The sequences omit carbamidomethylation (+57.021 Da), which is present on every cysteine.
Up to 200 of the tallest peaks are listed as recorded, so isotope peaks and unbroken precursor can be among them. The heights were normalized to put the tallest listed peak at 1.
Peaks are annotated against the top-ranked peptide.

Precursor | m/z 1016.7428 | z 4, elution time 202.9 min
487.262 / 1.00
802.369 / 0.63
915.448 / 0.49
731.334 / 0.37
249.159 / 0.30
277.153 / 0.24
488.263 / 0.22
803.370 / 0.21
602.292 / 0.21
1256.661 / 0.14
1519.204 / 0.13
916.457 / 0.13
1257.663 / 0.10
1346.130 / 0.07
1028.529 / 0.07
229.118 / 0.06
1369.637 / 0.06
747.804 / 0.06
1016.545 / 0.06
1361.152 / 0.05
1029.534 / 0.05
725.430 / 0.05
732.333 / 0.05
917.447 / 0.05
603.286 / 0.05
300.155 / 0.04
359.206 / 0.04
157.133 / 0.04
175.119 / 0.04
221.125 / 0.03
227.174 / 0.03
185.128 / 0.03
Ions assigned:
  175.119 y1
  487.262 y4
  602.292 y5
  731.334 y6
  802.369 y7
  915.448 y8
  1028.529 y9
  277.153 b2
  249.159 a2
  157.133 int. AI-CO
  185.128 int. AI
  227.174 int. II
  229.118 int. ID
  300.155 int. IDA
  488.263 y4 M+1
  732.333 y6 M+1
  803.370 y7 M+1
  916.457 y8 M+1
  1029.534 y9 M+1
Ranking:
* YLFTSESVTEGHPDKICDQISDTIIDAILAQ(+0.98)DPQSR	0.60
Precursor neutral mass: 4062.942 Da

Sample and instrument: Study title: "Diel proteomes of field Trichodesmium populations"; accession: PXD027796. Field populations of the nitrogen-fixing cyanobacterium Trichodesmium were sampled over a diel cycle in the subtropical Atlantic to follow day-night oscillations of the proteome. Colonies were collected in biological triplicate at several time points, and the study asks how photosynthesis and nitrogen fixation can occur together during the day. Experimental condition: organism: Trichodesmium; material: colonies of mixed morphology; setting: open ocean surface, subtropical Atlantic; extract: SDS protein extract, tryptic digest. Digestion: trypsin. Acquisition instrument: Q Exactive HF.